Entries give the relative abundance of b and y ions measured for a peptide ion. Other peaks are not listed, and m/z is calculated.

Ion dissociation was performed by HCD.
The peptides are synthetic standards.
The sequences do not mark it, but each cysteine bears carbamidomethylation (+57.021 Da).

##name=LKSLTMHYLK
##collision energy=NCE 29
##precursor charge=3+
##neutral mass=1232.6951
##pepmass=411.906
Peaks
147.11, 50 (y(1)) / 242.19, 17 (b(2)) / 260.20, 23 (y(2)) / 280.66, 11 (y(4)++) / 329.22, 6 (b(3))
346.18, 9 (y(5)++) / 396.71, 29 (y(6)++) / 406.23, 12 (b(7)++) / 423.26, 34 (y(3)) / 453.25, 13 (y(7)++)
487.76, 22 (b(8)++) / 496.77, 36 (y(8)++) / 544.30, 3 (b(9)++) / 560.32, 52 (y(4)) / 560.81, 31 (y(9)++)
674.39, 2 (b(6)) / 691.36, 34 (y(5)) / 792.41, 100 (y(6)) / 811.45, 2 (b(7)) / 905.49, 14 (y(7))
974.51, 9 (b(8)) / 992.52, 31 (y(8))

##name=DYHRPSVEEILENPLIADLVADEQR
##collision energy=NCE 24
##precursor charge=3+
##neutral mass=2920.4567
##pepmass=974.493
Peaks
175.12, 5 (y(1)) / 303.18, 6 (y(2)) / 416.16, 5 (b(3)) / 432.22, 9 (y(3)) / 492.73, 1 (b(8)++)
547.25, 20 (y(4)) / 557.25, 23 (b(9)++) / 572.26, 8 (b(4)) / 613.79, 43 (b(10)++) / 618.28, 47 (y(5))
670.36, 34 (y(12)++) / 717.35, 33 (y(6)) / 727.39, 10 (y(13)++) / 734.86, 58 (b(12)++) / 791.88, 100 (b(13)++)
830.44, 17 (y(7)) / 840.40, 27 (b(14)++) / 855.41, 2 (b(7)) / 896.95, 61 (b(15)++) / 945.46, 52 (y(8))
953.49, 60 (b(16)++) / 984.45, 3 (b(8)) / 989.01, 30 (b(17)++) / 1016.50, 89 (y(9)) / 1046.52, 29 (b(18)++)
1103.06, 20 (b(19)++) / 1113.50, 7 (b(9)) / 1129.58, 41 (y(10)) / 1152.60, 16 (b(20)++) / 1175.61, 2 (y(21)++)
1188.12, 9 (b(21)++) / 1226.58, 12 (b(10)) / 1242.67, 9 (y(11)) / 1245.63, 3 (b(22)++) / 1253.66, 3 (y(22)++)
1310.15, 2 (b(23)++) / 1339.72, 46 (y(12)) / 1453.76, 12 (y(13)) / 1468.71, 12 (b(12)) / 1582.75, 20 (b(13))
1695.89, 2 (y(15))

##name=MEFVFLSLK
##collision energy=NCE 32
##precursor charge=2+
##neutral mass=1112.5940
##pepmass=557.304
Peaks
147.11, 8 (y(1)) / 260.20, 6 (y(2)) / 261.09, 78 (b(2)) / 347.23, 29 (y(3)) / 408.16, 19 (b(3))
460.31, 19 (y(4)) / 507.23, 1 (b(4)) / 607.38, 56 (y(5)) / 706.45, 37 (y(6)) / 853.52, 100 (y(7))
982.56, 38 (y(8))

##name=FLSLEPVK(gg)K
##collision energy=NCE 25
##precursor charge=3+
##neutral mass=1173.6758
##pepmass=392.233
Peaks
147.11, 4 (y(1)) / 261.16, 28 (b(2)) / 293.19, 34 (y(4)++) / 348.19, 15 (b(3)) / 357.71, 2 (y(5)++)
389.25, 30 (y(2)) / 414.25, 2 (y(6)++) / 457.77, 4 (y(7)++) / 461.28, 6 (b(4)) / 488.32, 12 (y(3))
514.31, 2 (y(8)++) / 585.37, 100 (y(4)) / 590.32, 5 (b(5)) / 714.41, 23 (y(5)) / 827.50, 2 (y(6))
914.53, 3 (y(7))